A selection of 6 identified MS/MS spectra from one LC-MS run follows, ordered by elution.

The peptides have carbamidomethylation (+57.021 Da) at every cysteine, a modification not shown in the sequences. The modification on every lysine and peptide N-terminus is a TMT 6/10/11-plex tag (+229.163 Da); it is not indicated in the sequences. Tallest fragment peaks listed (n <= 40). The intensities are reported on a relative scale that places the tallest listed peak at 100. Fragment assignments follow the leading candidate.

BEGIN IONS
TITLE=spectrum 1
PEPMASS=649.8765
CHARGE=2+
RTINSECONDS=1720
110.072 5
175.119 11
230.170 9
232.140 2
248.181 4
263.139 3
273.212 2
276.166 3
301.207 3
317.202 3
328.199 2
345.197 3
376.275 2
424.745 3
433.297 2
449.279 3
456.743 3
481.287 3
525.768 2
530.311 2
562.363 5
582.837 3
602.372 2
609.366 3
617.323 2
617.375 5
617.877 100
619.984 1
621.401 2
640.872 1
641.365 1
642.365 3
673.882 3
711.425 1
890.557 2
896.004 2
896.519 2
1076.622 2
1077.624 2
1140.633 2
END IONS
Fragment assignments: 110.072 immonium H, 175.119 y1, 230.170 cleaved tag, 317.202 a1, 345.197 b1, 456.743 b6^2+, 617.877 parent-64^2+, 640.872 parent-18^2+, 641.365 parent-17^2+, 711.425 b5-64, 890.557 y8-64
Possible peptides: {"DM[Oxidation]LVAHLVR": 0.90}
Error: +0.4 ppm
Taxon: Oceanidesulfovibrio marinus
Order not shown by the fragments: M2-H6, L7-V8

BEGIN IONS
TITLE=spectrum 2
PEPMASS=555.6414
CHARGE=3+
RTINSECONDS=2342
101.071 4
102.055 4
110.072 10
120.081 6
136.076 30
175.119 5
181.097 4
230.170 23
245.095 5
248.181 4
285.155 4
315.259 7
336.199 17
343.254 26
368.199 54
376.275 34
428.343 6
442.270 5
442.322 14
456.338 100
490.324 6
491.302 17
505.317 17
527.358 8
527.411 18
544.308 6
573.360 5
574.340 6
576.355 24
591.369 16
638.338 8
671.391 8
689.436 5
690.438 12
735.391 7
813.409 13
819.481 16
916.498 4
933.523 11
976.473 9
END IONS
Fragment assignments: 102.055 immonium E, 136.076 immonium Y, 230.170 cleaved tag, 376.275 y1, 505.317 y2, 544.308 b3, 576.355 y3, 689.436 y4, 813.409 b6, 976.473 b7
Possible peptides: {"AWGPDGYLAEK": 0.99}
Error: +2.9 ppm
Taxon: Oceanidesulfovibrio marinus
Order not shown by the fragments: A1-G3, P4-G6

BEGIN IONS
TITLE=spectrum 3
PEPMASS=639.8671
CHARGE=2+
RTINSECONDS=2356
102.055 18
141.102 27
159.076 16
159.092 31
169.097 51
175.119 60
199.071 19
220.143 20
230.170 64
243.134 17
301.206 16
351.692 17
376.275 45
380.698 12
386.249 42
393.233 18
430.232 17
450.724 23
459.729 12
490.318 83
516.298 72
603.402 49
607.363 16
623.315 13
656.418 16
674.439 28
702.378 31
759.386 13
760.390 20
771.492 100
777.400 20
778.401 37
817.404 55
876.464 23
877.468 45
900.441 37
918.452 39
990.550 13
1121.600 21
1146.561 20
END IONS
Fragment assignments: 102.055 immonium E, 175.119 y1, 230.170 cleaved tag, 301.206 b1, 623.315 y5, 656.418 b4
Possible peptides: {"ALLEYGLDR": 0.90}
Error: +1.1 ppm
Order not shown by the fragments: L2-E4, Y5-D8
Probable co-eluting peptide: ASGAWDTVEPALNK [z=3] - 376.275 y1, 490.318 y2, 516.298 b4, 603.402 y3, 674.439 y4, 702.378 b5, 771.492 y5, 817.404 b6, 918.452 b7, 1146.561 b9

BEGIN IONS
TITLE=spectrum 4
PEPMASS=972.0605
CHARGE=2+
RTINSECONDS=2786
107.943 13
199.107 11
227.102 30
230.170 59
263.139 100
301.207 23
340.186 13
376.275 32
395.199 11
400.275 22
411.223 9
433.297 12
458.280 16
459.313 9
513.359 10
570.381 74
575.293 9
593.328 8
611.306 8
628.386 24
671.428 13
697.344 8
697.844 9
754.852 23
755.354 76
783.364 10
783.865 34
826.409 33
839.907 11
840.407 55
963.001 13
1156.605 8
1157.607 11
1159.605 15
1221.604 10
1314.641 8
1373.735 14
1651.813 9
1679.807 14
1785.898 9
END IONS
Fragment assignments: 230.170 cleaved tag, 376.275 y1, 458.280 b2, 570.381 y3, 671.428 y4, 1159.605 b9, 1373.735 b11
Possible peptides: {"LDSLTVDADITPPK": 0.90}
Error: +1.8 ppm
Taxon: Oceanidesulfovibrio marinus
Order not shown by the fragments: L1-D2, S3-D9

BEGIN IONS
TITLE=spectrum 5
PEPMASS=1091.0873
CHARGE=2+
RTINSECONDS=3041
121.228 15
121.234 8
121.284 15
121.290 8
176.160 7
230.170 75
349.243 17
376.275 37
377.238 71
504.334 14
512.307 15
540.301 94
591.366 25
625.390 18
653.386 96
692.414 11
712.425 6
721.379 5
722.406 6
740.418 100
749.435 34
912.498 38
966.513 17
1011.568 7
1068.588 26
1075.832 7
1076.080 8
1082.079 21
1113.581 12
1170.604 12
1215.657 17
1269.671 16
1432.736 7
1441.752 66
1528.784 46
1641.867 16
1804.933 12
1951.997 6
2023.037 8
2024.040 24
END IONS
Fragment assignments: 230.170 cleaved tag, 349.243 a1, 376.275 y1, 377.238 b1, 504.334 y2, 512.307 a2, 540.301 b2, 591.366 y3, 625.390 a3, 653.386 b3, 692.414 y4, 712.425 a4, 721.379 y11^2+, 722.406 b4-18, 740.418 b4, 749.435 y5, 912.498 y6, 966.513 b6, 1011.568 y7, 1068.588 y8, 1082.079 parent-18^2+, 1113.581 b7, 1170.604 b8, 1215.657 y9, 1269.671 b9, 1432.736 b10, 1441.752 y11, 1528.784 y12, 1641.867 y13, 1804.933 y14
Possible peptides: {"FYISPEFGVYGTSQK": 0.99}
Error: +1.9 ppm
Taxon: Oceanidesulfovibrio marinus
Order not shown by the fragments: P5-E6

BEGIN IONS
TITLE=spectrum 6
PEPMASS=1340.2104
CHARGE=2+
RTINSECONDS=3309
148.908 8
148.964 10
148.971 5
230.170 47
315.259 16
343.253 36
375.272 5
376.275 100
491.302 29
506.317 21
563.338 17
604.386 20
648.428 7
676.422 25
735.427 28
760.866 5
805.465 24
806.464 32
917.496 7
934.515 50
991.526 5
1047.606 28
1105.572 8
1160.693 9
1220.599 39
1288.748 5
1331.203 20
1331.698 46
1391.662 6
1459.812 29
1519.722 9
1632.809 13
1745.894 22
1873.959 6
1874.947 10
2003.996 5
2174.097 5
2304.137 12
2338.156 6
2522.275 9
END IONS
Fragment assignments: 230.170 cleaved tag, 315.259 a1, 343.253 b1, 376.275 y1, 491.302 y2, 506.317 b2, 563.338 b3, 604.386 y3, 648.428 a4, 676.422 b4, 735.427 y4, 805.465 b5, 806.464 y5, 917.496 y6-17, 934.515 b6, 991.526 b7, 1047.606 y7, 1105.572 b8, 1160.693 y8, 1220.599 b9, 1288.748 y9, 1331.203 parent-18^2+, 1331.698 parent-17^2+, 1391.662 b11, 1459.812 y11, 1519.722 b12, 1632.809 b13, 1745.894 b14, 1873.959 b15, 1874.947 y15, 2003.996 y16, 2174.097 y18, 2304.137 b19
Possible peptides: {"IYGIEEGNDGNQIIQAMIDK": 0.99}
Error: +2.7 ppm
Order not shown by the fragments: G10-N11

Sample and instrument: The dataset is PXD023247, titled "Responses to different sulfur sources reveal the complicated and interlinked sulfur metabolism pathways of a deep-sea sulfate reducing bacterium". organism=Oceanidesulfovibrio marinus. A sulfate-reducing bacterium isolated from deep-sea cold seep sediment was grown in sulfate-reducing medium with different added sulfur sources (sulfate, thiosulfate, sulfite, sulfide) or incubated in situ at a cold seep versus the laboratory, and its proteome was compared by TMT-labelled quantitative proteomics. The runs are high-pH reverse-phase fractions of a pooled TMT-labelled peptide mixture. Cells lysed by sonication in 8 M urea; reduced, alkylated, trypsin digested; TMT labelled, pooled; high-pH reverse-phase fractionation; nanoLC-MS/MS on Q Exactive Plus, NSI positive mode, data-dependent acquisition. Sample details: run type: fraction series; strain: CS1; material: cells. The enzyme used for digestion was trypsin. The mass spectrometer used was Q Exactive Plus, with HCD as the fragmentation method.